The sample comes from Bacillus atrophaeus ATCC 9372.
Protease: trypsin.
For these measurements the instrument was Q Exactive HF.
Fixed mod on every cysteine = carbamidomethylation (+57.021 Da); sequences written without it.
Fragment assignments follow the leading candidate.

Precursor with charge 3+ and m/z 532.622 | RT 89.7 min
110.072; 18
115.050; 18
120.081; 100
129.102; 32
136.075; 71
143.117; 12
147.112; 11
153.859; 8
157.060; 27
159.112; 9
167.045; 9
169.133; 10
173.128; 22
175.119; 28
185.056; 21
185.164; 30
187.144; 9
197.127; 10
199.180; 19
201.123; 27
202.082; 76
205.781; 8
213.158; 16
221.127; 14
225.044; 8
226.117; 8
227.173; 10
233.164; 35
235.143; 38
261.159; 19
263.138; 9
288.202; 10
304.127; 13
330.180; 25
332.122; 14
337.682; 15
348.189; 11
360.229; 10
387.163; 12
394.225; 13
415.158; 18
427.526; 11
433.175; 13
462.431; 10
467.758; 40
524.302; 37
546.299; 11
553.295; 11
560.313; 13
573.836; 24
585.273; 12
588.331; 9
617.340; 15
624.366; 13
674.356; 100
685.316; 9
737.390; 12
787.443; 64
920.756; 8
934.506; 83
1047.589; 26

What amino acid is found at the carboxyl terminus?
R, that is, arginine.

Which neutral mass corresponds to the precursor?
1594.844 Da, which is the difference m/z − 1.00728 multiplied by 3.

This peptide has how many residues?
The peptide is 14 residues long.

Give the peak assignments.
| m/z | ion |
|---|---|
| 175.12 | y1 +R |
| 546.30 | y4 +NKE |
| 617.34 | y5 +A |
| 674.36 | y6 +G |
| 337.68 | y6(2+) |
| 787.44 | y7 +L |
| 394.23 | y7(2+) |
| 934.51 | y8 +F |
| 467.76 | y8(2+) |
| 1047.59 | y9 +I |
| 524.30 | y9(2+) |
| 573.84 | y10(2+) +V |
| 624.37 | y11(2+) +T |
| 202.08 | b2 +SN |
| 185.06 | b2-17 |
| 332.12 | b3-17 |
| 433.18 | b4-17 |
| 173.13 | internal-TV-28 |
| 185.16 | internal-VI-28 |
| 201.12 | internal-TV |
| 213.16 | internal-VI |
| 233.16 | internal-IF-28 |
| 261.16 | internal-IF |
| 330.18 | internal-FTV-18 |
| 348.19 | internal-FTV |
| 360.23 | internal-VIF |
| 120.08 | imm(F) |

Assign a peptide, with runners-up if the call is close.
SNFTVIFLGANKER
Conf.: very high
Lower-ranked matches: -

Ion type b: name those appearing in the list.
b2.